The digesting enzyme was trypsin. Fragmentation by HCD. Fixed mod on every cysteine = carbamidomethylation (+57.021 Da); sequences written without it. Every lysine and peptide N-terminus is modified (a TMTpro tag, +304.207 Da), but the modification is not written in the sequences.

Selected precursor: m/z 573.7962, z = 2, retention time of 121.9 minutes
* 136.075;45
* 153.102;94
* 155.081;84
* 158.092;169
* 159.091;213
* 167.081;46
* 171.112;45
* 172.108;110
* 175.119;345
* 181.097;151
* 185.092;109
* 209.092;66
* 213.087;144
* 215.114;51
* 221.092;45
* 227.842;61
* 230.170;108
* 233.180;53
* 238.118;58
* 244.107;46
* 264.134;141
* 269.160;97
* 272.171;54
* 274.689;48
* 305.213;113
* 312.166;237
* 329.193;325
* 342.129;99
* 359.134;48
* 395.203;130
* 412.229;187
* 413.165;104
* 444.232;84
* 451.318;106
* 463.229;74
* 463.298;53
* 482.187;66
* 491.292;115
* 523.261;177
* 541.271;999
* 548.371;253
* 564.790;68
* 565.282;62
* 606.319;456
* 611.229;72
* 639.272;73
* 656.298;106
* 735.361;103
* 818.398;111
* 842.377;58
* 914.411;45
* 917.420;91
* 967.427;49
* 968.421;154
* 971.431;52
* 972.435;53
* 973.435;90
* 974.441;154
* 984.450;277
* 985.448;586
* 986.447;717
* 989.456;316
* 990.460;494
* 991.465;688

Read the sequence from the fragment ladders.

Precursor: m/z 573.7962; charge: 2+; neutral mass: 1145.578 Da.

Series: y; read from: C-terminus; start: water plus a proton (19.018):
y1 175.119: +156.101 = R
y3 329.193: +154.074 = perhaps G + P (order unknown)
y4 412.229: +83.036 = T(-18.01)
y5 541.271: +129.042 = E
y6 656.298: +115.027 = D
How far from the last y ion to MH+? 490.29 = W with the terminal +304.21

Here is the b series, read from the N-terminus and starting from a proton (1.007):
b1 491.292: +490.285 = W with the terminal +304.21
b2 606.319: +115.027 = D
b3 735.361: +129.042 = E
b4 818.398: +83.037 = T(-18.01)
From the end of the b ladder to the whole peptide (MH+, less water): 310.18 = an open gap

From these steps alone: WDET(-h2o){154.074}R.

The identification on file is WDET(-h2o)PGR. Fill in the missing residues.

The gap of 154.074 is PG, calculated 154.074.
Whole peptide: calculated 1145.579 Da, measured 1145.578.

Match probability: 90%
Explained peaks: 541.271: y5, 606.319: b2, 175.119: y1, 329.193: y3, 312.166: y3-NH3, 159.091: Imm-W, 412.229: y4, 523.261: y5-H2O, 158.092: y1-NH3, 395.203: y4-NH3, 491.292: b1, 305.213: intact tag, 818.398: b4, 656.298: y6, 735.361: b3, 639.272: y6-NH3, 564.790: precursor-H2O^2, 565.282: precursor-NH3^2, 238.118: int T(-h2o)PG, 463.298: a1, 215.114: y2-NH3